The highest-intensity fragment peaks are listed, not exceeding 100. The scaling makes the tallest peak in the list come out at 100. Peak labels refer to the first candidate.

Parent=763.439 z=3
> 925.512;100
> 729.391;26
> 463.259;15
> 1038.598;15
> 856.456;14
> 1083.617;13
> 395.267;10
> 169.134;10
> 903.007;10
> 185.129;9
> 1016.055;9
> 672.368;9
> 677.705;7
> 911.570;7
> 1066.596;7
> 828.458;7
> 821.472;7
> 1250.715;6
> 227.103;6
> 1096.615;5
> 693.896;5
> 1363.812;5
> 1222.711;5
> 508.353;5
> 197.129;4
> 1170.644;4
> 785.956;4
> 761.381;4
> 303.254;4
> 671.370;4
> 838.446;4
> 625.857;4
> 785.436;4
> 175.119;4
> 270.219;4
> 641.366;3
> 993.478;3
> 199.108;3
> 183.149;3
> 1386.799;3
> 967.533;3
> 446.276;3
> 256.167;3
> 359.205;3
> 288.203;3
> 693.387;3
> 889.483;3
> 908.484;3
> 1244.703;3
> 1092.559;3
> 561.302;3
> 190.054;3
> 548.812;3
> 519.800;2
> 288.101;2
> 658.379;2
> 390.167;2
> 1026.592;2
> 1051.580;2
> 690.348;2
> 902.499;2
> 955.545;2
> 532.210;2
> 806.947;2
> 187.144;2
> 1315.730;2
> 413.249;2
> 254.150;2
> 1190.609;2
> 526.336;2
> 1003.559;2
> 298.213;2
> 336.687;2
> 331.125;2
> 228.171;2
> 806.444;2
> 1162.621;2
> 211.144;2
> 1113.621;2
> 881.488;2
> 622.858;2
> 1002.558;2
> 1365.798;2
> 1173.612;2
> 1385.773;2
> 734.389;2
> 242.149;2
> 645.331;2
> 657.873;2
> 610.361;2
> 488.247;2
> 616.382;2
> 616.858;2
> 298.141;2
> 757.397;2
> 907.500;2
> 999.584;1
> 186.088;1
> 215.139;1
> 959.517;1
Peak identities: int PV-28 at 169.134, y1 at 175.119, int PI-28 at 183.149, b2 at 186.088, int TL-28 at 187.144, int PV at 197.129, int PE-28 at 199.108, int PI at 211.144, int TL at 215.139, int PE at 227.103, int KV at 228.171, int PVG at 254.150, int IK(+56.03)-28 at 270.219, int IK(+56.03) at 298.213, int DSGA at 331.125, y6^2 at 336.687, int PIK(+56.03) at 395.267, b4 at 413.249, y4 at 446.276, y9^2 at 463.259, int PIK(+56.03)I at 508.353, y10^2 at 519.800, b5 at 526.336, b12-18^2 at 616.858, b12^2 at 625.857, b6 at 641.366, y6 at 672.368, y7 at 729.391, y8 at 828.458, b9-18 at 838.446, b9 at 856.456, y9-18 at 907.500, y9-17 at 908.484, y9 at 925.512, y10 at 1038.598, b11 at 1066.596, y11 at 1222.711, b12 at 1250.715, b13 at 1363.812
Peptide call: GQKVLDSGAPIK(+56.03)IPVGPETLGR
P(correct): 0.90
Mods: propionylation on K12 | Calculated mass: 2287.2900 Da | Matched intensity: 60% | Backbone bonds with an ion: 13 of 21 | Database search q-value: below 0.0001 | Taxon: Homo sapiens | Neutral mass: 2287.295 Da | Order taken from the database: G1-Q2, K3-V4, S7-A9, P10-I11, P17-E18, T19-G21

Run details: The sample material stems from Homo sapiens. Sample details: strain: U2OS; material: cells (histone gel bands from total extract). The proteins had been digested by trypsin. Data were collected with HCD fragmentation on Q Exactive HF.